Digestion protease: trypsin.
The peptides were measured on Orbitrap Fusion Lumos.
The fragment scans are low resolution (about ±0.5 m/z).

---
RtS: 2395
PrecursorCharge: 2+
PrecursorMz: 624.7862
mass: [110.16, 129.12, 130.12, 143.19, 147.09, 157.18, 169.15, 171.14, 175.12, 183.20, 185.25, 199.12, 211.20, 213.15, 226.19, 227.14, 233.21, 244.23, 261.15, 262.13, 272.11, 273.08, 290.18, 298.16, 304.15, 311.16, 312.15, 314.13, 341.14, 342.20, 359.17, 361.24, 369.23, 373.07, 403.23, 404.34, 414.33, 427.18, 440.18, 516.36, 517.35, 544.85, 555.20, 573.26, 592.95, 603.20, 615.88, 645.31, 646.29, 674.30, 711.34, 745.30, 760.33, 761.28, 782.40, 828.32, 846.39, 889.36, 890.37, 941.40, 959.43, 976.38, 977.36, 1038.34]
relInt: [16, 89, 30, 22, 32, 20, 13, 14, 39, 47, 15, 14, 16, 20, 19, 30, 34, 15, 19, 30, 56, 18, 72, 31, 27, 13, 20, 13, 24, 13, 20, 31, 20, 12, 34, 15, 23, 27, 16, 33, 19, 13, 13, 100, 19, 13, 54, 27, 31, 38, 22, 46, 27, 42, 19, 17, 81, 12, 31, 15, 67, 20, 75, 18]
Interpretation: QAC(+57.02)EDKLGGDR
Reliability: almost certain
Modifications: carbamidomethylation on C3 | Molecular formula: C48H81N17O20S | Monoisotopic mass: 1247.5564 Da | Mass error: +1.1 ppm | Matched intensity: 19% | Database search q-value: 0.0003 | Measured neutral mass: 1247.558 Da | Stretches of unproven order: Q1-C3, K6-G9
Fragment matches: y2 at 290.18 | b9 at 959.43 | precursor-H2O^2 at 615.88 | y1 at 175.12 | y7 at 760.33 | y6 at 645.31 | y1-H2O at 157.18 | b7-NH3 at 828.32 | b9-H2O at 941.40 | y8 at 889.36